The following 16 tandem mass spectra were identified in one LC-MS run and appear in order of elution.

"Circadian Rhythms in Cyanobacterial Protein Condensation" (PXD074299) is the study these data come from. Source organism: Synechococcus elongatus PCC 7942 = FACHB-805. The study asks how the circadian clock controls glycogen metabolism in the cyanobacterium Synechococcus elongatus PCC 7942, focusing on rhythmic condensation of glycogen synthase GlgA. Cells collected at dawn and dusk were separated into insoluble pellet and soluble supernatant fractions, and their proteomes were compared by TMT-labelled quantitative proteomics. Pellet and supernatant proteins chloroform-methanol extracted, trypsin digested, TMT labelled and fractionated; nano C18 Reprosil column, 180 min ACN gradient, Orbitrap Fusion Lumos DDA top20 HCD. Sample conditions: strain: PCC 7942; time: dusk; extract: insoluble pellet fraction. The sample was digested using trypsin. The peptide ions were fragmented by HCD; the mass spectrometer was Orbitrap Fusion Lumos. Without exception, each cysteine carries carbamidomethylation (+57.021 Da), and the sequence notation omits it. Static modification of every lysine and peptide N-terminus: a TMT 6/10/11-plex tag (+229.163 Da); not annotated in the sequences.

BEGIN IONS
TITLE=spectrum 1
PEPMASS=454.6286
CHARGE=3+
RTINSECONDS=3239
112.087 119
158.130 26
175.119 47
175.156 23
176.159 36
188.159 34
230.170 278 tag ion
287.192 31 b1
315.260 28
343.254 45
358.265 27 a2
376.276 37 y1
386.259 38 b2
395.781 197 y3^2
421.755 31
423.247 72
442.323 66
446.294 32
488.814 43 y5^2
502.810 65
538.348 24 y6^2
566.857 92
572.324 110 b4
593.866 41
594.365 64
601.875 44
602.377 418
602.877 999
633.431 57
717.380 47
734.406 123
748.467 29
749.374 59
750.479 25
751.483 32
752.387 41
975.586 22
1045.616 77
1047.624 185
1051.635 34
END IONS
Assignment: GVADGKK
Assignment confidence: fairly high, 90%
PTMs: only the fixed ones
Chemical formula: C52[13C]12H111N12[15N]3O16
Protein match: Small ribosomal subunit protein uS5 (rpsE, Q31L23)
Order not fixed by the main ion series: A3-D4, G5-K6

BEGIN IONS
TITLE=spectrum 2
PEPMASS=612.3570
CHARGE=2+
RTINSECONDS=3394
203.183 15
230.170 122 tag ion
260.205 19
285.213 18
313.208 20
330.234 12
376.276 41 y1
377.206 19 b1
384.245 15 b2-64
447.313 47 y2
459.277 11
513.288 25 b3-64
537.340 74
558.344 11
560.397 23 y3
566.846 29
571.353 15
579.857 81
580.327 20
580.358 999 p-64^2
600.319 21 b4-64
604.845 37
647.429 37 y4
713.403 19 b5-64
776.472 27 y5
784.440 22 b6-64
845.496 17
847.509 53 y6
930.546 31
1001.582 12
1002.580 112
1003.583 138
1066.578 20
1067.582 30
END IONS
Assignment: M(+15.99)AESIAK
Assignment confidence: fairly high, 85%
PTMs: oxidation on M1
Chemical formula: C47[13C]8H96N10[15N]2O16S
Order not fixed by the main ion series: none

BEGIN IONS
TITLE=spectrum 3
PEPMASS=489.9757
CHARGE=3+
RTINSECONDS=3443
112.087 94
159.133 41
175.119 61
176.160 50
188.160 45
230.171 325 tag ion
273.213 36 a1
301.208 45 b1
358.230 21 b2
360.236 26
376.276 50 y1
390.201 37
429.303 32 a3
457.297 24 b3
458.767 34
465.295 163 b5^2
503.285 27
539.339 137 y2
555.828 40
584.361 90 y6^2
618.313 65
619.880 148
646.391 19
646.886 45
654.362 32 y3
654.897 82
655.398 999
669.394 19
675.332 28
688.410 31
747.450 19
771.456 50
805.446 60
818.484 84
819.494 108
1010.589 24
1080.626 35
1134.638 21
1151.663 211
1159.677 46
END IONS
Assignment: AGVKDYK
Assignment confidence: high, 99%
PTMs: only the fixed ones
Chemical formula: C59[13C]12H117N12[15N]3O17
Protein match: Ribulose bisphosphate carboxylase large chain (cbbL, Q31NB3)
Order not fixed by the main ion series: none

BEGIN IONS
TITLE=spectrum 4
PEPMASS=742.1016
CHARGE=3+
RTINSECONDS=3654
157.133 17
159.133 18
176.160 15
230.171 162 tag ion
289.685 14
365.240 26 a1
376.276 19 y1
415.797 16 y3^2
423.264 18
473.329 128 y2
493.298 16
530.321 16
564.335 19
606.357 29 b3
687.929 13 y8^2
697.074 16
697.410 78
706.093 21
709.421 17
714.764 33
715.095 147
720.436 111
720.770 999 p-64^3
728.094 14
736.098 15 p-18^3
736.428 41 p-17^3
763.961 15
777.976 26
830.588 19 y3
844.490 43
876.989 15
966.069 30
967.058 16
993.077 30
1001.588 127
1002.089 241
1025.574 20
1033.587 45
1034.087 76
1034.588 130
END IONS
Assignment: YGRPM(+15.99)LGCTIKPK
Assignment confidence: fairly high, 90%
PTMs: oxidation on M5
Chemical formula: C91[13C]12H173N22[15N]3O24S2
Protein match: Ribulose bisphosphate carboxylase large chain (cbbL, Q31NB3)
Order not fixed by the main ion series: Y1-R3, P4-M5, L6-I10

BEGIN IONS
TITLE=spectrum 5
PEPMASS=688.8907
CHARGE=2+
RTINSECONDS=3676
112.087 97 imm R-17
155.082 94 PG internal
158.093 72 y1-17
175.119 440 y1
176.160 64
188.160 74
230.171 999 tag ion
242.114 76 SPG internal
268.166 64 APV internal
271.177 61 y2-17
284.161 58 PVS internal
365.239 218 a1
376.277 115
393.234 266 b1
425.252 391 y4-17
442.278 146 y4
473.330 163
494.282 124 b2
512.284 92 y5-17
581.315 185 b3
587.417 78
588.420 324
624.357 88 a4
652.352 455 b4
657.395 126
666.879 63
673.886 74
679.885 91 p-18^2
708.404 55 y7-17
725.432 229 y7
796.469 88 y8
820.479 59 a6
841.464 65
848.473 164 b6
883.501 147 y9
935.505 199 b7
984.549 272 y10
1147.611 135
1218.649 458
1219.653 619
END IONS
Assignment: YTSAPVSPGLR
Assignment confidence: high, 99%
PTMs: only the fixed ones
Chemical formula: C59[13C]4H102N15[15N]O18
Protein match: DUF3769 domain-containing protein (Synpcc7942_1706, Q31MI3)
Order not fixed by the main ion series: P5-V6, P8-L10

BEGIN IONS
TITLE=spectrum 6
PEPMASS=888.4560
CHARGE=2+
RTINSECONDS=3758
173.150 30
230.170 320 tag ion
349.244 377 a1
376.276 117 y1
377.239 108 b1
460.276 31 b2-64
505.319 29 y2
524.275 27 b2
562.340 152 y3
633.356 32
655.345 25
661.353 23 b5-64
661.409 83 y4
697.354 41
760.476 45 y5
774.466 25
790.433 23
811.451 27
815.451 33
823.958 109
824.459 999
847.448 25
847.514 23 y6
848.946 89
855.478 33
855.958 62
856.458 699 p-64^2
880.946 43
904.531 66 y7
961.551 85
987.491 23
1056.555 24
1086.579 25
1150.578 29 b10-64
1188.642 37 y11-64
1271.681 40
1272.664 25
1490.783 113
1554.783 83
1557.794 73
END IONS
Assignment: FM(+15.99)GGSM(+15.99)GSVVGEK
Assignment confidence: high, 99%
PTMs: oxidation on M2 and oxidation on M6
Chemical formula: C70[13C]8H128N16[15N]2O24S2
Protein match: Acetyl-coenzyme A carboxylase carboxyl transferase subunit beta (accD, Q54776)
Order not fixed by the main ion series: G3-M6

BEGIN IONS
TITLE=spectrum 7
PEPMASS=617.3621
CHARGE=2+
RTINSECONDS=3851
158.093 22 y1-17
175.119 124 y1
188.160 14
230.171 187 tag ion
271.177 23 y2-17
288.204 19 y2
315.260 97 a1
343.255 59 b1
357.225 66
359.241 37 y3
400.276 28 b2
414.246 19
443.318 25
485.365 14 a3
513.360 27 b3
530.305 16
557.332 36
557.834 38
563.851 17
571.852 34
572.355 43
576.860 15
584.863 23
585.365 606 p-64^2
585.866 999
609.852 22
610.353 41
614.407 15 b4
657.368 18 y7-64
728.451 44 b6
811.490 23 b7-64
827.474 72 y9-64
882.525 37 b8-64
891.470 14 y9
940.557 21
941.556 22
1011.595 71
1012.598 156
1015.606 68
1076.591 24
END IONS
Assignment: IGLTGGM(+15.99)AIR
Assignment confidence: high, 99%
PTMs: oxidation on M7
Chemical formula: C50[13C]4H97N14[15N]O15S
Protein match: Sodium-dependent bicarbonate transporter (Synpcc7942_1475, Q31N64)
Order not fixed by the main ion series: none

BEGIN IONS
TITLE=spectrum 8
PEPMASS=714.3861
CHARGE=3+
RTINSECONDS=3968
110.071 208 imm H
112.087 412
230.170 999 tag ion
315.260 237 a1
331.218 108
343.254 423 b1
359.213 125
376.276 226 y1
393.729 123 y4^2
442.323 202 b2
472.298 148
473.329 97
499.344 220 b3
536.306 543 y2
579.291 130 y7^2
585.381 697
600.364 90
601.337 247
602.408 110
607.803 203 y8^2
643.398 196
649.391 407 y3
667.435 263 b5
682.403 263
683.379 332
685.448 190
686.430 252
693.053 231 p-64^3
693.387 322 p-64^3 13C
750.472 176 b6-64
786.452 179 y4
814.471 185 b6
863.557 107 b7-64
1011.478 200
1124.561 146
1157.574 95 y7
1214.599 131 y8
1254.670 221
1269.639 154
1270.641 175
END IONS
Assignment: IVGPAM(+15.99)IGPNCHICK
Assignment confidence: high, 99%
PTMs: oxidation on M6
Chemical formula: C87[13C]8H159N23[15N]2O24S3
Protein match: UTP--glucose-1-phosphate uridylyltransferase (cugP, Q31LR6)
Order not fixed by the main ion series: P4-A5, P9-C11

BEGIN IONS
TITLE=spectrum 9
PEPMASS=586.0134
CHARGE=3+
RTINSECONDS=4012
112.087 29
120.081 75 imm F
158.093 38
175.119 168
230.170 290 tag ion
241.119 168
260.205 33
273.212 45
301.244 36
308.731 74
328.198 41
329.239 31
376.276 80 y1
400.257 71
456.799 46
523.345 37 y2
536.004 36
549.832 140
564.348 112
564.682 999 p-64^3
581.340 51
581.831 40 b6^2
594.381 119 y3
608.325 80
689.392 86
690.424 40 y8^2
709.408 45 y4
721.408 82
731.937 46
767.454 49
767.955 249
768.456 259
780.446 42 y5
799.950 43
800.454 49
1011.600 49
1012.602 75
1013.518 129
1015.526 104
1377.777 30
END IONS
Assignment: M(+15.99)KELADAFK
Assignment confidence: fairly high, 90%
PTMs: oxidation on M1
Chemical formula: C71[13C]12H137N14[15N]3O21S
Protein match: Nucleoid-associated protein Synpcc7942_0464 (Synpcc7942_0464, Q8GMT0)
Order not fixed by the main ion series: K2-L4

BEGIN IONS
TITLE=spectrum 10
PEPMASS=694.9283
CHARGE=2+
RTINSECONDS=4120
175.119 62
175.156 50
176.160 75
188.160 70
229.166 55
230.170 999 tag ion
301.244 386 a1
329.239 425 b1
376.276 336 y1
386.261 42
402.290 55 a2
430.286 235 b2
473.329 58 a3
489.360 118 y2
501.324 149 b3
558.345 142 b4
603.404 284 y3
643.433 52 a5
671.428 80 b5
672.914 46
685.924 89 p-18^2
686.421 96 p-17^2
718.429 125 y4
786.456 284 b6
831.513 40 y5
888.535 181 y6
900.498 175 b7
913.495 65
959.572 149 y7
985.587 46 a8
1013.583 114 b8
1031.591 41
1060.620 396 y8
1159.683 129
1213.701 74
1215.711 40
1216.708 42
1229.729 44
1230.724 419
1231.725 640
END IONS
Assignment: VTAGLDNLK
Assignment confidence: high, 99%
PTMs: only the fixed ones
Chemical formula: C56[13C]8H111N13[15N]2O18
Protein match: Peptidyl-prolyl cis-trans isomerase (Synpcc7942_0653, Q31QI4)
Order not fixed by the main ion series: none

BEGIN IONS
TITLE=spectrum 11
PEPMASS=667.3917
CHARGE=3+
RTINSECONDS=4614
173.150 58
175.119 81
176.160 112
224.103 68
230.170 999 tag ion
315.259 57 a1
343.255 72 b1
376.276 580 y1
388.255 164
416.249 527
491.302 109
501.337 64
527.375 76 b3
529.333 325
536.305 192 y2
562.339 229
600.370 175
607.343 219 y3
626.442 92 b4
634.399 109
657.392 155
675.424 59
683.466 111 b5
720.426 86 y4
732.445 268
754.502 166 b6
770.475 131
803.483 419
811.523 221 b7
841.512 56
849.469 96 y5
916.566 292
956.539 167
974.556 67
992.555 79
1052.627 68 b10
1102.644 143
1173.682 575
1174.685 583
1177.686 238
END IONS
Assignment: IAIVGAGPSGVELACK
Assignment confidence: high, 99%
PTMs: only the fixed ones
Chemical formula: C83[13C]8H156N20[15N]2O25S
Protein match: DhnA (SEB0018, Q935X8)
Order not fixed by the main ion series: A2-I3, P8-G10

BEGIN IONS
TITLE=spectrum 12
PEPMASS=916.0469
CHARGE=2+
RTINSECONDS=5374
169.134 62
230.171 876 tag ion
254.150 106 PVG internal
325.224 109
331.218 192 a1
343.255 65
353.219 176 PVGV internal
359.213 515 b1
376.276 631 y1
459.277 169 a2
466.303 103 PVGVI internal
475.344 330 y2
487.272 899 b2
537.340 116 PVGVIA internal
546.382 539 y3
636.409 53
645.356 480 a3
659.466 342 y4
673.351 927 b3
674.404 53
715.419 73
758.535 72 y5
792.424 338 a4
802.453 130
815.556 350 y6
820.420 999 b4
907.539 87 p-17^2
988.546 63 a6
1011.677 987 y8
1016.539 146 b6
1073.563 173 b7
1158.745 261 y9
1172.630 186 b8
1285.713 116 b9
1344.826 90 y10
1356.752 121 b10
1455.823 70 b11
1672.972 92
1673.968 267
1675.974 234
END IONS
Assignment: EQWFPVGVIAVK
Assignment confidence: high, 99%
PTMs: only the fixed ones
Chemical formula: C83[13C]8H141N17[15N]2O20
Protein match: Uncharacterized protein (Synpcc7942_1364, Q31NH5)
Order not fixed by the main ion series: P5-V6

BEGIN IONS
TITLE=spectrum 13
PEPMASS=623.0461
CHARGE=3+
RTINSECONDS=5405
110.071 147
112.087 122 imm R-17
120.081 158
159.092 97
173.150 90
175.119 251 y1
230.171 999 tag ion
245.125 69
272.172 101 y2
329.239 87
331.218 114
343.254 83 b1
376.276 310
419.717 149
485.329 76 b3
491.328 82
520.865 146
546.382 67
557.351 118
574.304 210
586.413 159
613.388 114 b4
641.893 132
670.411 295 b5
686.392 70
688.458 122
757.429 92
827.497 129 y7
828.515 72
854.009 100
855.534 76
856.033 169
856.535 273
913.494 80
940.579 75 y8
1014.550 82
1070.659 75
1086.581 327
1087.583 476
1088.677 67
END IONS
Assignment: LAAQGVSALSLELIPR
Assignment confidence: high, 99%
PTMs: only the fixed ones
Chemical formula: C81[13C]4H148N21[15N]O24
Protein match: proton-translocating NAD(P)(+) transhydrogenase (Synpcc7942_1612, Q31MS7)
Order not fixed by the main ion series: V6-A8, S10-I14

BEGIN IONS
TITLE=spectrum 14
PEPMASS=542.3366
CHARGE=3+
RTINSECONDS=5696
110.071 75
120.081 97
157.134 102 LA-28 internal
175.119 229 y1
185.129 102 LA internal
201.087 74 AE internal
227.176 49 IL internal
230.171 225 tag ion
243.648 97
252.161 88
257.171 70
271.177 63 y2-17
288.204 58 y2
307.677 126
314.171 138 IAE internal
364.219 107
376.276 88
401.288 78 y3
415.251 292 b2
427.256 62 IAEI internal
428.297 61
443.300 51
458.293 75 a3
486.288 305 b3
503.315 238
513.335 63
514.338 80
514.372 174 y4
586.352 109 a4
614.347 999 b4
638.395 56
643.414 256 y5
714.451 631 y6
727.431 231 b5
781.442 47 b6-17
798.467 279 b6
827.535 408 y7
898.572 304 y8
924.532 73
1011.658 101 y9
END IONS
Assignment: ANAQLAIAEILLR
Assignment confidence: high, 99%
PTMs: only the fixed ones
Chemical formula: C70[13C]4H130N19[15N]O20
Order not fixed by the main ion series: A1-N2

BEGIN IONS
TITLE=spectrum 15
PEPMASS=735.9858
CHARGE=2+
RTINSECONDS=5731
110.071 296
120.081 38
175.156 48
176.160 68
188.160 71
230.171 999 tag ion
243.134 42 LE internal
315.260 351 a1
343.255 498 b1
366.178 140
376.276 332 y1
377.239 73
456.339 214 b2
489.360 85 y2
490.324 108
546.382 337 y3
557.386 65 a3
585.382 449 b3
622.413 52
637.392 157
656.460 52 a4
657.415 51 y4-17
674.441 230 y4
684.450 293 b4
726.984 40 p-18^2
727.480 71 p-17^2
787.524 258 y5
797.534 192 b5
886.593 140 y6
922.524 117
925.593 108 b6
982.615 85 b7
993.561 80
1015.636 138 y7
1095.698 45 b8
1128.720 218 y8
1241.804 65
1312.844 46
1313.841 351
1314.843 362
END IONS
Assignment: ILEVLQGLK
Assignment confidence: high, 99%
PTMs: only the fixed ones
Chemical formula: C63[13C]8H125N13[15N]2O17
Protein match: Ferric uptake regulator, FUR family (Synpcc7942_0817, Q31Q20)
Order not fixed by the main ion series: none

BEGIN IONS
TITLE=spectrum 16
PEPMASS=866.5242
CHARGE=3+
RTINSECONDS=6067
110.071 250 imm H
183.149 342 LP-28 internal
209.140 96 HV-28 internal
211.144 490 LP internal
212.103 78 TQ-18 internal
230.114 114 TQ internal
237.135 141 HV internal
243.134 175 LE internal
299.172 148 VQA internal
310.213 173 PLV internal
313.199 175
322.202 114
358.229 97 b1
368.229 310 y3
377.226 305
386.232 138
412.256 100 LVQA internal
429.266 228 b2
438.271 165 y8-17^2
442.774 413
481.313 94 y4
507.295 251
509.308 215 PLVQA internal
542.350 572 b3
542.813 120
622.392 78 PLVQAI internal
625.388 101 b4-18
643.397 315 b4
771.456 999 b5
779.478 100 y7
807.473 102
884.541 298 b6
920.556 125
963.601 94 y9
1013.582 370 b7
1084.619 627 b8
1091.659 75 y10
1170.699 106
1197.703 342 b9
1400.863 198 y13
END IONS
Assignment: QAITQLEALPLVQAIANLLHVL
Assignment confidence: high, 99%
PTMs: only the fixed ones
Chemical formula: C117[13C]4H206N29[15N]O32
Order not fixed by the main ion series: P10-V12, A14-I15, A16-L18, H20-L22